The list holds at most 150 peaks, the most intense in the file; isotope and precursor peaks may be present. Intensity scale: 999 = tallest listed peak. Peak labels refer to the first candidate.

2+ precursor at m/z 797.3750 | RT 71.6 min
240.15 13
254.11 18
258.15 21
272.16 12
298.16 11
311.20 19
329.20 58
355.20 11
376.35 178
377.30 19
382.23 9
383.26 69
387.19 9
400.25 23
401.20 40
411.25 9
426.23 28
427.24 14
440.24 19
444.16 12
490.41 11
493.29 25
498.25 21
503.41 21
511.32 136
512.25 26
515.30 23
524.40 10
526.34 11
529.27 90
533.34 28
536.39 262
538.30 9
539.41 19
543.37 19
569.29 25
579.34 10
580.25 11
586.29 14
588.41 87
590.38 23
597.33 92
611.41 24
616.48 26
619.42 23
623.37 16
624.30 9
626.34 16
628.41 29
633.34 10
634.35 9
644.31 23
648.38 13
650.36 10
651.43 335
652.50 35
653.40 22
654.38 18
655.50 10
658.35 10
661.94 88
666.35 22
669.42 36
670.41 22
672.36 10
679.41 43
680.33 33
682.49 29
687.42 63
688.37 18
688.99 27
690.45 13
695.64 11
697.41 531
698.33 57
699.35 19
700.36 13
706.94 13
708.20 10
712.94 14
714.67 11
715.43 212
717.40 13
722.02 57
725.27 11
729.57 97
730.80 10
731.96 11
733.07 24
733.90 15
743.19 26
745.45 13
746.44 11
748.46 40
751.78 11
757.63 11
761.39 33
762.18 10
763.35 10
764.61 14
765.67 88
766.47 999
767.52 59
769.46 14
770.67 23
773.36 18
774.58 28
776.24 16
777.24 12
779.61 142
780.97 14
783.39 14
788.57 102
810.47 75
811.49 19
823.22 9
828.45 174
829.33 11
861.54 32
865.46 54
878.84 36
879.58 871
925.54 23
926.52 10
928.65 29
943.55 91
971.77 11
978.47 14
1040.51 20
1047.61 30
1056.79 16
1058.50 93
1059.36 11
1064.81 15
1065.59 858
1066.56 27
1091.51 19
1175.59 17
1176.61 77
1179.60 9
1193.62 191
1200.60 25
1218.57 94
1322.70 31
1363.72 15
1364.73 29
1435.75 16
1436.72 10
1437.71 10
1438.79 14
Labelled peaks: 376.35 (y1); 377.30 (y1 iso1); 383.26 (b4-H2O); 401.20 (b4); 511.32 (b5-H2O); 529.27 (b5); 533.34 (y6++); 536.39 (y2); 588.41 (y7-H2O++); 597.33 (y7++); 651.43 (y3); 652.50 (y3 iso1); 661.94 (y8++); 687.42 (a6); 697.41 (y9++ or b6-H2O); 715.43 (b6); 733.07 (y10++); 748.46 (y4-H2O); 766.47 (y4); 767.52 (y4 iso1); 788.57 (precursor-H2O++); 810.47 (b7-H2O); 828.45 (b7); 829.33 (b7 iso1); 861.54 (y5-H2O); 879.58 (y5); 925.54 (b8-H2O); 943.55 (b8); 1040.51 (b9-H2O); 1047.61 (y6-H2O); 1058.50 (b9); 1059.36 (b9 iso1); 1065.59 (y6); 1066.56 (y6 iso1); 1176.61 (y7-NH3); 1193.62 (y7); 1200.60 (b10-H2O); 1218.57 (b10); 1322.70 (y8)
Proposed peptides: {"EAAEQWLDDC(cam)K(tmt)": "99%"}
Precursor mass error: +0.7 ppm
Intensity explained: 73%
Cleavages seen: 9 of 10
From protein: Protein furry homolog-like (FRYL, O94915)
Organism: Homo sapiens

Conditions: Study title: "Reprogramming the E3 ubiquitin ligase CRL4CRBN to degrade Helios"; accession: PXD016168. Source species: Homo sapiens. Experimental condition: run type: fraction series; strain: Jurkat; material: cells; health: T-cell acute lymphoblastic leukemia cell line; time: 4 hours; tmt channels: vehicle (DMSO) x3, ALV1 1 µM, ALV2 1 µM; fraction: 21. Proteolytic enzyme: trypsin. How were the spectra acquired? On Orbitrap Fusion Lumos, using CID. Fragment tolerance: 0.5 m/z.